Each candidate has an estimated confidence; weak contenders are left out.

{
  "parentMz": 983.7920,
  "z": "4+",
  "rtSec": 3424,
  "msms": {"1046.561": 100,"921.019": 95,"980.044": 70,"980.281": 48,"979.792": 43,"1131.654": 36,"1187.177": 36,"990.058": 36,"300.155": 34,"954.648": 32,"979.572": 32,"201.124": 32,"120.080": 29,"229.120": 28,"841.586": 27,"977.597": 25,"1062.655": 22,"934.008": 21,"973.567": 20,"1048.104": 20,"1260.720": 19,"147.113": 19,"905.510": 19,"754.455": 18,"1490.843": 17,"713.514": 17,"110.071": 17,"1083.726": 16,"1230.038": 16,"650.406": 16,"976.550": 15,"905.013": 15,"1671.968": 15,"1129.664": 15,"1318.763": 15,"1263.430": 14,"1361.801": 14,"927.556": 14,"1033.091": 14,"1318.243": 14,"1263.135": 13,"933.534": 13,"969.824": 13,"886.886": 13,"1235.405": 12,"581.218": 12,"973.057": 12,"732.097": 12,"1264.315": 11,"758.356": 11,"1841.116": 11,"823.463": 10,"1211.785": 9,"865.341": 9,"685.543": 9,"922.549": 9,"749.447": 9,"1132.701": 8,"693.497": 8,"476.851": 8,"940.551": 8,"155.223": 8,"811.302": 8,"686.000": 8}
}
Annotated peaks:
110.071 H immonium
120.080 F immonium
147.113 y1
201.124 a2
229.120 b2
300.155 b3
713.514 y6
921.019 y16²⁺
954.648 y8
1046.561 b18²⁺
Peptide call: DLAFTLEERQQLNIHGLLPPSFNSQEIQVLRVVK (0.60) or something unlisted (0.40)
Precursor neutral mass: 3931.139 Da

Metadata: The sample was sourced from Homo sapiens. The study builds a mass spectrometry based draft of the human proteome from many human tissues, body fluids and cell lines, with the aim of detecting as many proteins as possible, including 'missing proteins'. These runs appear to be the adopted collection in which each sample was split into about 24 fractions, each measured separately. Protease: trypsin. Precursor fragmentation: HCD.